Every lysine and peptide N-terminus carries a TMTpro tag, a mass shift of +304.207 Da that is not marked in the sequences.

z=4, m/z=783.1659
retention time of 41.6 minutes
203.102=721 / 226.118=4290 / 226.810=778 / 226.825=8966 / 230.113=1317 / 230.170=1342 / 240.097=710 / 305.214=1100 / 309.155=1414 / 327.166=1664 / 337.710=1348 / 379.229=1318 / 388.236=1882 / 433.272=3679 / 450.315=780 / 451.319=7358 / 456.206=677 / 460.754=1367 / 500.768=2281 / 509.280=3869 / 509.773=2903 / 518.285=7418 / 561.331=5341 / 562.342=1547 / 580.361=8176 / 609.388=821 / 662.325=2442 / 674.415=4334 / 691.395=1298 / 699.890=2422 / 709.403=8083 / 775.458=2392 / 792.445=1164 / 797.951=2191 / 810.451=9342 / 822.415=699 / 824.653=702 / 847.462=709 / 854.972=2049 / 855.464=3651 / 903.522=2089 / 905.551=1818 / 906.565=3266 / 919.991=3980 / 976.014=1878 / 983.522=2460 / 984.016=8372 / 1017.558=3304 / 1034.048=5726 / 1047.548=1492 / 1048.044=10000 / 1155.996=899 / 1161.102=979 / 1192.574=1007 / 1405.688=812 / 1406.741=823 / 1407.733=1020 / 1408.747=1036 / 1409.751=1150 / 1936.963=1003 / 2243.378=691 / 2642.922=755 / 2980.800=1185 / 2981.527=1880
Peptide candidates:
* QQITQNPQRPVN[+0.9840]EQQPQTEEK [85%]
Mods: deamidation on N12
Theoretical neutral mass: 3128.6347 Da
Mass error: -0.1 ppm
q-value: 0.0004
Precursor neutral mass: 3128.634 Da
Order taken from the database: P7-R9, P10-V11, P16-Q17
Identified fragments: 1048.044 is b15 2+, 810.451 is y4, 984.016 is b14 2+, 580.361 is y2, 709.403 is y3, 518.285 is y6 2+, 451.319 is y1, 561.331 is b2, 674.415 is b3, 226.118 is internal-PQ, 919.991 is b13 2+, 509.280 is y6-H2O 2+, 433.272 is b1, 855.464 is b12 2+, 1017.558 is b6, 509.773 is y6-NH3 2+, 699.890 is b9 2+, 775.458 is b4, 797.951 is b11 2+, 903.522 is b5, 327.166 is internal-PQT, 309.155 is internal-PQT-H2O, 460.754 is y5-H2O 2+, 230.113 is internal-TQ, 691.395 is y3-H2O, 792.445 is y4-H2O, 305.214 is intact tag, 456.206 is internal-PQTE

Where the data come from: Digestion of the proteins employed trypsin. Acquisition was done on Orbitrap Fusion Lumos.